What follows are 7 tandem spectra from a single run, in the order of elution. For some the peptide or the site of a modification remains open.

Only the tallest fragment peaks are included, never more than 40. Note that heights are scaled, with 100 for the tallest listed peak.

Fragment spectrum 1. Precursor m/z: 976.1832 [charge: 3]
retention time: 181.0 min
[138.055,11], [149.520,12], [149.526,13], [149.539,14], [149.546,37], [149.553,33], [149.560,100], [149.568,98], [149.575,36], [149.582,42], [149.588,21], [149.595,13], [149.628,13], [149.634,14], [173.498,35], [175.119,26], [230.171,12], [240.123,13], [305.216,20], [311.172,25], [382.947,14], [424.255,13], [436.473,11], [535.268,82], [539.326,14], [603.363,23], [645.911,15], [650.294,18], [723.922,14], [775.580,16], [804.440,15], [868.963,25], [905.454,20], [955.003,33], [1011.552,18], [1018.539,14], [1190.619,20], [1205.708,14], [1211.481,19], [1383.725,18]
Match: (tmtpro)-DK(tmtpro)APGQLEC(cam)ETAIAALN(deam)SC(cam)LR
Certainty: very likely
Explained intensity: 34%; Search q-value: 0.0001; Protein match: Talin-1 (Tln1, P26039)
Assigned peaks:
m/z 175.119: y1
m/z 535.268: y4
m/z 650.294: y5
m/z 905.454: y8
m/z 1018.539: y9
m/z 1190.619: y11
m/z 539.326: b5++
m/z 1205.708: b6
m/z 603.363: b6++
m/z 804.440: b9++
m/z 868.963: b10++
m/z 955.003: b12++
m/z 1011.552: b13++
m/z 305.216: cleaved tag

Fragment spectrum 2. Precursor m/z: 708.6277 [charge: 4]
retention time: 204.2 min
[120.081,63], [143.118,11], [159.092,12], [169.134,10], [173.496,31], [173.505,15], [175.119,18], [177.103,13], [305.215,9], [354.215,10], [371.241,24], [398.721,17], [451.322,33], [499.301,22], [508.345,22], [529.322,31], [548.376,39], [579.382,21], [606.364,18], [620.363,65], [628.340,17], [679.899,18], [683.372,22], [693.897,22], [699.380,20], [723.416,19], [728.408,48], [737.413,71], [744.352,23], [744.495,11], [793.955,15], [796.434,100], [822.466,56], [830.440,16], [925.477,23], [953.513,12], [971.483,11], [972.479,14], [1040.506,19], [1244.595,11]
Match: (tmtpro)-VLRPPGGGSNFSLGFDEPAEQPVR at M+1
Certainty: near certain
Explained intensity: 62%; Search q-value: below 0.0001; Protein match: Jupiter microtubule associated homolog 1 (Jpt1, P97825)
Assigned peaks:
m/z 175.119: y1
m/z 371.241: y3
m/z 499.301: y4
m/z 628.340: y5
m/z 699.380: y6
m/z 796.434: y7
m/z 398.721: y7++
m/z 925.477: y8
m/z 1040.506: y9
m/z 1244.595: y11
m/z 620.363: b10++
m/z 693.897: b11++
m/z 737.413: b12++
m/z 793.955: b13++
m/z 822.466: b14++
m/z 953.513: b16++
m/z 354.215: y3-NH3
m/z 728.408: b12-H2O++
m/z 120.081: Imm-F
m/z 305.215: cleaved tag

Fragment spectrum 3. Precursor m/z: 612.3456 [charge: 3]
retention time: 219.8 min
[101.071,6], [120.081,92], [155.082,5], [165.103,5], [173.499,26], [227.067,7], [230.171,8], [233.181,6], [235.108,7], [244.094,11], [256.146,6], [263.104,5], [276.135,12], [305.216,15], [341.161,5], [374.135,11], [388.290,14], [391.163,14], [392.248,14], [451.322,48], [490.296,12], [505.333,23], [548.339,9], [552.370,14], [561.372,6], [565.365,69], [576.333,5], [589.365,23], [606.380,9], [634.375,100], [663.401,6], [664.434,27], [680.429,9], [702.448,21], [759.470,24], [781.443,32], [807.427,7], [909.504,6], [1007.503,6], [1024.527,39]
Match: (tmtpro)-SLEFQDFVNK(tmtpro)
Certainty: near certain
Explained intensity: 71%; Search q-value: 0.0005; Protein match: Dual specificity mitogen-activated protein kinase kinase 1 (Map2k1, P31938)
Assigned peaks:
m/z 451.322: y1
m/z 565.365: y2
m/z 664.434: y3
m/z 392.248: b1
m/z 505.333: b2
m/z 634.375: b3
m/z 781.443: b4
m/z 909.504: b5
m/z 1024.527: b6
m/z 548.339: y2-NH3
m/z 1007.503: b6-NH3
m/z 606.380: a3
m/z 235.108: internal DF-CO
m/z 244.094: internal QD
m/z 263.104: internal DF
m/z 276.135: internal FQ
m/z 391.163: internal FQD
m/z 101.071: Imm-Q
m/z 120.081: Imm-F
m/z 305.216: cleaved tag

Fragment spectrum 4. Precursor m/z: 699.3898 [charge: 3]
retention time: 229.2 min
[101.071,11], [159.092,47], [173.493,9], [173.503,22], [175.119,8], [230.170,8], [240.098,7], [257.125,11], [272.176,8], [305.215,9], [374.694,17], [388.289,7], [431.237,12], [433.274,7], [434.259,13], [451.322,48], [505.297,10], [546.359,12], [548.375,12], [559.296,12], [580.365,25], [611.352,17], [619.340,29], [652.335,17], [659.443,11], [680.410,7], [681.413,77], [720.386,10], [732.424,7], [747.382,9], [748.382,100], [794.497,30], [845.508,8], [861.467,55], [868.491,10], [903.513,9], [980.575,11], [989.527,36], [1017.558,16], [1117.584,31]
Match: (tmtpro)-QIIEDNPLGSLC(cam)K(tmtpro) at M+1
Certainty: likely
Alternatives: (tmtpro)-QIIEDN(deam)PLGSLC(cam)K(tmtpro) (long shot)
The extra dalton could be deamidation or an isotope peak.
Protein match: 1-phosphatidylinositol 4,5-bisphosphate phosphodiesterase gamma-2 (Plcg2, Q8CIH5)
Assigned peaks, assuming the first:
m/z 451.322: y1
m/z 611.352: y2
m/z 868.491: y5
m/z 433.274: b1
m/z 546.359: b2
m/z 659.443: b3
m/z 903.513: b5
m/z 1017.558: b6
m/z 101.071: Imm-Q
m/z 305.215: cleaved tag

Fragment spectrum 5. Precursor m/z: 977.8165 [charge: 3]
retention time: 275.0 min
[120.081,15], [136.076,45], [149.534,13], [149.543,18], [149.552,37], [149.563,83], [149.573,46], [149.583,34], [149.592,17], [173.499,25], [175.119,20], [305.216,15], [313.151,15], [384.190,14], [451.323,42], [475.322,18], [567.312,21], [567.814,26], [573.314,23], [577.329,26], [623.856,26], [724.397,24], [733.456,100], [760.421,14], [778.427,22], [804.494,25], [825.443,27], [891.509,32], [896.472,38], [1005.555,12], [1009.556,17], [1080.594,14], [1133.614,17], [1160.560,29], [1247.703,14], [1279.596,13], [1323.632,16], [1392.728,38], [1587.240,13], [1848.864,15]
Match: (tmtpro)-GSQFTYGDYQSPNTAITQMTFLR at M+1
Certainty: very likely
Explained intensity: 33%; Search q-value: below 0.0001; Protein match: Collagen alpha-2(V) chain (Col5a2, Q3U962)
Assigned peaks:
m/z 175.119: y1
m/z 896.472: y7
m/z 1009.556: y8
m/z 1080.594: y9
m/z 1392.728: y12
m/z 577.329: b3
m/z 724.397: b4
m/z 825.443: b5
m/z 1160.560: b8
m/z 1323.632: b9
m/z 313.151: internal QSP
m/z 384.190: internal PNTA
m/z 120.081: Imm-F
m/z 136.076: Imm-Y
m/z 305.216: cleaved tag

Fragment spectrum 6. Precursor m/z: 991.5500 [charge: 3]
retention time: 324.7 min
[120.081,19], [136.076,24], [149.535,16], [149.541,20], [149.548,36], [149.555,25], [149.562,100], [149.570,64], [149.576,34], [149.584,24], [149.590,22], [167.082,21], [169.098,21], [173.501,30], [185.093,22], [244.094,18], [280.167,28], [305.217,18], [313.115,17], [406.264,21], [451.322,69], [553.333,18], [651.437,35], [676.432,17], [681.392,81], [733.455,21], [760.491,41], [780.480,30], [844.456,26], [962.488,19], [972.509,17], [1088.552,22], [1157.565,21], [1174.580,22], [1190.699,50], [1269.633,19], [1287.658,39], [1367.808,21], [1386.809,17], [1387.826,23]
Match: (tmtpro)-TFQYQDSLPSLPVPALEESLK(tmtpro) at M+2
Certainty: near certain
Explained intensity: 46%; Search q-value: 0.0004; Protein match: Peroxisomal carnitine O-octanoyltransferase (Crot, Q9DC50)
Assigned peaks:
m/z 451.322: y1
m/z 651.437: y3
m/z 780.480: y4
m/z 1190.699: y8
m/z 406.264: b1
m/z 553.333: b2
m/z 681.392: b3
m/z 844.456: b4
m/z 972.509: b5
m/z 1174.580: b7
m/z 1287.658: b8
m/z 167.082: internal PS-H2O
m/z 169.098: internal PA
m/z 185.093: internal PS
m/z 244.094: internal QD
m/z 120.081: Imm-F
m/z 136.076: Imm-Y
m/z 305.217: cleaved tag

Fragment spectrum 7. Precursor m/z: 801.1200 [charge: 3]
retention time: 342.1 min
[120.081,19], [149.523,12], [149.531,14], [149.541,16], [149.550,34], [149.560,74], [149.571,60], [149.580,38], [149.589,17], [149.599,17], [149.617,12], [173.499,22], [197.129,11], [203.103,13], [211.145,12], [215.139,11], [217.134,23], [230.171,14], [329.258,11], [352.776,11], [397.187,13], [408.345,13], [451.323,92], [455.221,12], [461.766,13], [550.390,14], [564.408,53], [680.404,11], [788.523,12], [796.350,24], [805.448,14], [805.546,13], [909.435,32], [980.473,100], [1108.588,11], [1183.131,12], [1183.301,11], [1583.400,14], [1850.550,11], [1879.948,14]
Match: (tmtpro)-SC(cam)EN(deam)LAPFSTALQLLK(tmtpro)
Certainty: very likely
Explained intensity: 37%; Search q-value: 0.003; Protein match: Aminoacyl tRNA synthase complex-interacting multifunctional protein 2 (Aimp2, Q8R010)
Assigned peaks:
m/z 451.323: y1
m/z 564.408: y2
m/z 805.546: y4
m/z 796.350: b4
m/z 909.435: b5
m/z 980.473: b6
m/z 788.523: y4-NH3
m/z 120.081: Imm-F

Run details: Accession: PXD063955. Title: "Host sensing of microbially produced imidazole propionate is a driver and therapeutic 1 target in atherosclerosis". Taxon: Mus musculus. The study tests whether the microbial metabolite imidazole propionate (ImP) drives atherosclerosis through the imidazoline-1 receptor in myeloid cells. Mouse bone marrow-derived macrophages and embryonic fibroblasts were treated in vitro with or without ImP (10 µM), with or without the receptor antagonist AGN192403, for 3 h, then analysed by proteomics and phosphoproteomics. enzyme=trypsin. Data were collected with HCD fragmentation on Orbitrap Fusion.